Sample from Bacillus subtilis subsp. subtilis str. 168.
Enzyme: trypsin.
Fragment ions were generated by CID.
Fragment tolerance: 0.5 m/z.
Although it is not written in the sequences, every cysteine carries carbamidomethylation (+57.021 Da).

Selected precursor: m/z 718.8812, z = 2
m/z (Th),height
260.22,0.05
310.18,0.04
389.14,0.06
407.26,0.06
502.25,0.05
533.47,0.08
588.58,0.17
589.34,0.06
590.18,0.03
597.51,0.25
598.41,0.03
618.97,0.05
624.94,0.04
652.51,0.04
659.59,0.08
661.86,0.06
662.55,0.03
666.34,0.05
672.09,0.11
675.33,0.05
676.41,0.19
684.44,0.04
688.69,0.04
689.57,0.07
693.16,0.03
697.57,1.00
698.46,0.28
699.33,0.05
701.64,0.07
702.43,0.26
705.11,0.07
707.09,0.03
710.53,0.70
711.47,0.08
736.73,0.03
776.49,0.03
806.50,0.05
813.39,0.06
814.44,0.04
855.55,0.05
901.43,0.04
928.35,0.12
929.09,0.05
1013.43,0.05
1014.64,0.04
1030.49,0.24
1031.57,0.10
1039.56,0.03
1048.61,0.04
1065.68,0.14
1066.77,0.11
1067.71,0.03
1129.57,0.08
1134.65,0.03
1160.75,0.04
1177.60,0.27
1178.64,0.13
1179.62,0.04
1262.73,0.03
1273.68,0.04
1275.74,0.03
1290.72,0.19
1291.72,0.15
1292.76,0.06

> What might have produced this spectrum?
{"[Carbamyl]-AEQPIRYEFIK": "very likely, 90%"}

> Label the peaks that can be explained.
260.22 is y2+, 407.26 is y3+, 533.47 is y8++, 588.58 is y9-H2O++, 597.51 is y9++, 661.86 is y10++, 855.55 is y6+, 901.43 is b7+, 1013.43 is b8-NH3+, 1030.49 is b8+, 1031.57 is b8+ isotope, 1048.61 is y8-NH3+, 1065.68 is y8+, 1066.77 is y8+ isotope, 1177.60 is b9+, 1178.64 is b9+ isotope, 1262.73 is a10+, 1273.68 is b10-NH3+, 1290.72 is b10+, 1291.72 is b10+ isotope

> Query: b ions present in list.
b7, b8, b9 and b10.